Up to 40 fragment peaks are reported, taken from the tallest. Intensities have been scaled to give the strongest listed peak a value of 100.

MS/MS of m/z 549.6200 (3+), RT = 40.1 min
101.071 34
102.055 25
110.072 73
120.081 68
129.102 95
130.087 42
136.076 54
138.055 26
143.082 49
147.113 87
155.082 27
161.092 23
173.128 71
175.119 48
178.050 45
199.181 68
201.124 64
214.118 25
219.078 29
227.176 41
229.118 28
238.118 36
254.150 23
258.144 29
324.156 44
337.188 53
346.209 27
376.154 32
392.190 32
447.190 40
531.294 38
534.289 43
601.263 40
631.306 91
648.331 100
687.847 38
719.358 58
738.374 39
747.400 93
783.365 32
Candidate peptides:
  VEM[Oxidation]APGVTVVNSTAQK	0.99
Molecular formula: C69H119N19O25S; Error: +2.2 ppm; Share of listed intensity explained: 48%; Bond coverage: 9 of 15; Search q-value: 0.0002; Organism: Drosophila melanogaster; Measured neutral mass: 1645.838 Da; Order taken from the database: V1-E2, P5-G6, V7-V9, S12-T13, A14-Q15
Annotation: 147.113 -> y1; 346.209 -> y3; 534.289 -> y5; 648.331 -> y6; 747.400 -> y7; 229.118 -> b2; 376.154 -> b3; 447.190 -> b4; 601.263 -> b6; 129.102 -> y1-H2O; 130.087 -> y1-NH3; 258.144 -> y2-NH3; 631.306 -> y6-NH3; 783.365 -> b8-H2O; 201.124 -> a2; 254.150 -> int. PGV; 101.071 -> Imm-Q; 102.055 -> Imm-E

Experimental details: The specimen is from Drosophila melanogaster. The proteins were cleaved with trypsin. Fragmentation: HCD; instrument: Q Exactive.